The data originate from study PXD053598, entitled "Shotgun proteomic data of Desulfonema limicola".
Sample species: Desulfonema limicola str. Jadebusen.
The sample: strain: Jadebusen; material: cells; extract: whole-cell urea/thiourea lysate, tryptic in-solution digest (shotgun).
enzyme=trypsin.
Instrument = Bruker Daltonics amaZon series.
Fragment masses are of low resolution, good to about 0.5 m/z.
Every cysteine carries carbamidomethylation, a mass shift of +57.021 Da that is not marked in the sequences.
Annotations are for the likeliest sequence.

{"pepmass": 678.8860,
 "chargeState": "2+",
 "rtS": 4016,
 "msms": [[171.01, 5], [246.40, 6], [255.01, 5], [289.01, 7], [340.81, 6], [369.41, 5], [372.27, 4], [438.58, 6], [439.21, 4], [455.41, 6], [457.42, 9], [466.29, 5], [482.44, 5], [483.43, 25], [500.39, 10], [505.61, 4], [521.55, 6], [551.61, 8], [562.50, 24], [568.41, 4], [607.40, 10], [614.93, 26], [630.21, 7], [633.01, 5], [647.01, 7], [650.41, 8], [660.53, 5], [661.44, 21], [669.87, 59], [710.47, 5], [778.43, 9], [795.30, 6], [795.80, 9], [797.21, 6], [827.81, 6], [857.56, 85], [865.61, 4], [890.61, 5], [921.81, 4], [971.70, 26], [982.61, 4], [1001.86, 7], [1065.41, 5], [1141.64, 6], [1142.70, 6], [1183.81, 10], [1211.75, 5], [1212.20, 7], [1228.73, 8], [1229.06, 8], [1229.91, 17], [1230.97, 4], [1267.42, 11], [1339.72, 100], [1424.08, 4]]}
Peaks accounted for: 369.41 = b4-NH3+; 482.44 = b5-H2O+; 483.43 = b5-NH3+; 500.39 = b5+; 562.50 = y4+; 614.93 = y11++; 661.44 = y5+; 669.87 = parent-H2O++; 778.43 = b8-NH3+; 795.80 = b8+; 857.56 = y7+; 971.70 = y8+; 1141.64 = y10+; 1211.75 = y11-NH3+; 1228.73 = y11+
Candidates, best first:
#1 KSGINPVVCINR, 99%
PTMs: only the fixed ones | Monoisotopic mass: 1355.7344 Da | Matched intensity: 48% | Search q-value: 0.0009 | Observed mass: 1355.757 Da | Order not fixed by the main ion series: G3-I4, P6-V7, C9-R12